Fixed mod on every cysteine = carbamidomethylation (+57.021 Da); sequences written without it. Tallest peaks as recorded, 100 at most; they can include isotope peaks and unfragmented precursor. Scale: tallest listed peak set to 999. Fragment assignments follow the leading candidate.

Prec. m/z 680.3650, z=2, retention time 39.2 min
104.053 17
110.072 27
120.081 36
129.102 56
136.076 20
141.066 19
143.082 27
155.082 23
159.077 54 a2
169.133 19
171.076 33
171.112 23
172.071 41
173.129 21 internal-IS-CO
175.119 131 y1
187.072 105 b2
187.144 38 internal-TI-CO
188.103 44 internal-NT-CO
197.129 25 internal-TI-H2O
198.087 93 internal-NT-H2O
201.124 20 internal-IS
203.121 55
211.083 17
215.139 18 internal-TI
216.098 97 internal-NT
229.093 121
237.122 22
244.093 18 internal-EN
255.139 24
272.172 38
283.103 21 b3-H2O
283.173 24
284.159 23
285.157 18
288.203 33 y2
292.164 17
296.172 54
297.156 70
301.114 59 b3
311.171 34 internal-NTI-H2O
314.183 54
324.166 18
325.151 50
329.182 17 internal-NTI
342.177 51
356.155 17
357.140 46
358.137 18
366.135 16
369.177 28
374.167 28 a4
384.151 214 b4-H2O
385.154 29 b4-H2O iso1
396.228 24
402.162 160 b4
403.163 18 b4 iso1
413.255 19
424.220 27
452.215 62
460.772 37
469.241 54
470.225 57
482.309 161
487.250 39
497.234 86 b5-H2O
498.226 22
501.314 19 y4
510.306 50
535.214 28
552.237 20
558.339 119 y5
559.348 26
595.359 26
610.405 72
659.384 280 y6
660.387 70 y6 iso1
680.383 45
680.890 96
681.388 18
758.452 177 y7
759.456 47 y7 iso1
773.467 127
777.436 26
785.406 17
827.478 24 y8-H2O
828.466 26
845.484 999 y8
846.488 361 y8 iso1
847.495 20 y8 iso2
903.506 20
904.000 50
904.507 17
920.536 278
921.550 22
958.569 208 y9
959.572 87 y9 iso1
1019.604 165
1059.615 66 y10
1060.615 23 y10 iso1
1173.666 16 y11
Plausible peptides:
- GENTISVTGNVLR 0.99
Modified residues: none
Chemical formula: C56H98N18O21
Calculated mass: 1358.7154 Da
Share of listed intensity explained: 59%
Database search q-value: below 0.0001
Protein's organism: Frankia alni
Likely co-fragmented peptide: GNGLVFYKPLPR (2+, m/z 680.89): b2 172.071; b3 229.093; y2 272.172; b4 342.177; y4 482.309; y5 610.405; y6 773.467; y7 920.536; y8 1019.604

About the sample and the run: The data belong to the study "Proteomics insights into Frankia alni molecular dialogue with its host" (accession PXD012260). The sample material stems from Frankia alni ACN14a. Digestion enzyme: trypsin. Run on Q Exactive.